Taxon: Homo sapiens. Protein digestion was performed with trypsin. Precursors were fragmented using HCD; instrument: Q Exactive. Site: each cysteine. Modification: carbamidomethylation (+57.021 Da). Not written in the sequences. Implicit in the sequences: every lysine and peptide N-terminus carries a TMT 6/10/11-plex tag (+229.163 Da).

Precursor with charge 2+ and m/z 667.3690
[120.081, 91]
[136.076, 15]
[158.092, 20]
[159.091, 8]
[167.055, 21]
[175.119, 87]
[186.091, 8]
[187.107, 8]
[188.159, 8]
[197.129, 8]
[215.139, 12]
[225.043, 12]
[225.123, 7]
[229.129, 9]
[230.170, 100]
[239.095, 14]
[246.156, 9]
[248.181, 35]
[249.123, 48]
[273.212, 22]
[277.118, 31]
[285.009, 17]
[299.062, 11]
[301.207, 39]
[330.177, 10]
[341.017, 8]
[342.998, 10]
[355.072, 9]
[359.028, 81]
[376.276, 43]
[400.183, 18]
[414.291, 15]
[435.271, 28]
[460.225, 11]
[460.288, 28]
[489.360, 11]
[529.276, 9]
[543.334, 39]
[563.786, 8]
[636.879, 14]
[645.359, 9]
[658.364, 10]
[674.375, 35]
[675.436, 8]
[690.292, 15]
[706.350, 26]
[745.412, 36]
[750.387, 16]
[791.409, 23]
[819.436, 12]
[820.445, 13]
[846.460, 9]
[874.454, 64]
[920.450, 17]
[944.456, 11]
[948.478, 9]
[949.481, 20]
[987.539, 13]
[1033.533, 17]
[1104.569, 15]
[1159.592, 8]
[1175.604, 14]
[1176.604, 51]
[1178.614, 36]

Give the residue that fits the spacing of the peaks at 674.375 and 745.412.
The step is 71.037; alanine (A) has residue mass 71.037 and matches it.

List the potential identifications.
ALEMAELTAR
Estimated confidence: 99%

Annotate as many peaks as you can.
y1-NH3	158.092
y1	175.119
y2-NH3	229.129
tag ion	230.170
y2	246.156
a1	273.212
b1	301.207
y3-NH3	330.177
b2	414.291
y4	460.288
b3	543.334
precursor-H2O^2+	658.364
b4	674.375
b5	745.412
y7	791.409
a6	846.460
b6	874.454
y8	920.450
b7	987.539
y9	1033.533

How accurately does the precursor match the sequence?
Against the calculated m/z of 667.3710, the error is -3.0 ppm.

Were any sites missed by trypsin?
Count: 0.